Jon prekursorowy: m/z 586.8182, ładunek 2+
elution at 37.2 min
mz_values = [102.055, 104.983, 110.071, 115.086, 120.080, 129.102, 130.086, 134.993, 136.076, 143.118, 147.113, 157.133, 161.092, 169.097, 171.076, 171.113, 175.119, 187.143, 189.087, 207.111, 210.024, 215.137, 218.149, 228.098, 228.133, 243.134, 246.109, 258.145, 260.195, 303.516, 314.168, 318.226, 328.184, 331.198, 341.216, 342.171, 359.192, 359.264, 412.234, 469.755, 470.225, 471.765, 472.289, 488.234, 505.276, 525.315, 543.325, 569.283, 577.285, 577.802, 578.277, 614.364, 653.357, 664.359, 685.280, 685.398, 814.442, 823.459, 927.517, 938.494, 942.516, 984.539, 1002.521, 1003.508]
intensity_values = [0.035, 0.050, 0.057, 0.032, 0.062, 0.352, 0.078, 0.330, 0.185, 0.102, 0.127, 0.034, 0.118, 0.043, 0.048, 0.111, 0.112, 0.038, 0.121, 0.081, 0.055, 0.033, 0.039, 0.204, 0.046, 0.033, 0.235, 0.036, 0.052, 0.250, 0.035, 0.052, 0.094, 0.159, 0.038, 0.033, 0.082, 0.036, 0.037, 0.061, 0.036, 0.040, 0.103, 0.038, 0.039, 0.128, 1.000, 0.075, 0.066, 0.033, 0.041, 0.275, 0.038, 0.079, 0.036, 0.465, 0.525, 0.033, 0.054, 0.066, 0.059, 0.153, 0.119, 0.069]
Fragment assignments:
imm(E)	102.055
int. GI-CO	143.118
a2	161.092
int. AP	169.097
b2-H2O	171.076
int. GI	171.113
y1	175.119
int. TI-CO	187.143
b2	189.087
int. TI	215.137
b3-H2O	228.098
int. IE	243.134
b3	246.109
int. SGI	258.145
a4	331.198
b4	359.192
b5-H2O	470.225
b5	488.234
y5-H2O	525.315
y5	543.325
y6	614.364
y7	685.398
y8	814.442
y9	927.517
y10	984.539
What it could be:
1. TSGIEAAPGTIR	0.99
PTMs: none
Error: +1.8 ppm
Explained intensity: 57%
Backbone bonds with an ion: 7 of 11
Source protein: Nucleoside diphosphate kinase (ndk, A0ABT6TGQ2)
Observed mass: 1171.622 Da
Residues whose order the peaks leave open: T1-S2, P8-I11

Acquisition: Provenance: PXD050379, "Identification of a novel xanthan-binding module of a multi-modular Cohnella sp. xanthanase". Derived from Cohnella sp. Sample conditions: strain: 56 VKM B-36720; genome: JAZDQE000000000; material: culture supernatant (secretome); extract: in-gel tryptic digest. Digestion of the proteins employed trypsin. The instrument in this experiment was Q Exactive HF; ions were fragmented by HCD.